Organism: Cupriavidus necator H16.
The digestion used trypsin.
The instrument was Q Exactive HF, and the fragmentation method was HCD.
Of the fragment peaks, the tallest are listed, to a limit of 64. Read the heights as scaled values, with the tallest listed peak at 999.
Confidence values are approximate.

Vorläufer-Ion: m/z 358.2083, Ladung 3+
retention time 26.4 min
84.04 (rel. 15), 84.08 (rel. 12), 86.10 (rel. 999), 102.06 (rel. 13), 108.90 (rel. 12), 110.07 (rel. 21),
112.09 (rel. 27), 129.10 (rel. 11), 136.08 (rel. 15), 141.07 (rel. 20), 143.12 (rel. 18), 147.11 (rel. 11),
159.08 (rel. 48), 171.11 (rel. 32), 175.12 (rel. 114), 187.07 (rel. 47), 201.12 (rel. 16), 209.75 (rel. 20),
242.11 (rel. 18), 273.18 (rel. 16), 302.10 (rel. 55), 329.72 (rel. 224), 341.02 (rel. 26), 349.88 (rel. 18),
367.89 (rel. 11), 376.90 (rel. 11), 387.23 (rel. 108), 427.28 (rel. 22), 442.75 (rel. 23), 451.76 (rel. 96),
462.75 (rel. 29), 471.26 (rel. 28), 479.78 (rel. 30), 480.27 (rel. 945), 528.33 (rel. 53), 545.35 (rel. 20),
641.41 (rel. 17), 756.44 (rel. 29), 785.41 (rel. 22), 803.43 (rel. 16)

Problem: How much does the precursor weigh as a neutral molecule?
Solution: A neutral mass of 1071.603 Da follows from (m/z − 1.00728) × 3.

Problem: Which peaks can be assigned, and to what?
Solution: 84.04 [imm E-H2O]; 86.10 [imm L/I]; 102.06 [imm E]; 112.09 [imm R-NH3]; 143.12 [a2]; 159.08 [internal GE-CO]; 171.11 [b2]; 175.12 [y1]; 187.07 [internal GE]; 273.18 [y4++]; 302.10 [internal GEN(+0.98)]; 329.72 [y5++]; 387.23 [y6++]; 427.28 [y3-NH3]; 442.75 [y7-H2O++]; 451.76 [y7++]; 471.26 [y8-H2O++]; 480.27 [y8++]; 528.33 [y4-NH3]; 545.35 [y4]; 641.41 [y5-NH3]; 756.44 [y6-NH3]

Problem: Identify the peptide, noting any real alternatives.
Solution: IGEN(+0.98)LTIRR
Probability correct: 99%
Next best: nothing close

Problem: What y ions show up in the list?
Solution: y1, y4, y5, y6, y7 and y8.

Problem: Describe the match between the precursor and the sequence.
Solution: The computed m/z is 358.2085; the error is therefore -0.5 ppm.

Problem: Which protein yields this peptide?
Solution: Elongation factor Ts (tsf, Q0KA17), residues 132 to 140.